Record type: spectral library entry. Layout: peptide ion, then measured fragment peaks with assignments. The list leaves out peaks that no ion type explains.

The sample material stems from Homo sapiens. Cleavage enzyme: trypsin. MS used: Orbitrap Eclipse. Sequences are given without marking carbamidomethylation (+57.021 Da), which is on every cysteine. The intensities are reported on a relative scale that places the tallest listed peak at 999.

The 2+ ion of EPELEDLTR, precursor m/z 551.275
86.096	468	immonium L/I
102.054	333	a1
175.118	347	y1
199.107	122	a2
209.091	356	b2-18
276.164	183	y2
338.134	738	b3-18
389.251	294	y3
504.276	773	y4
615.310	251	y5-18
633.321	999	y5
746.404	447	y6
857.440	227	y7-18
875.448	473	y7
Certainty: 99%

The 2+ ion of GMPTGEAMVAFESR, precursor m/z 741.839
609.299	409	y5
647.810	999	y12^2
708.371	320	y6
839.408	409	y7
910.444	448	y8
1096.511	848	y10
1197.554	434	y11
1294.616	334	y12
Certainty: 99%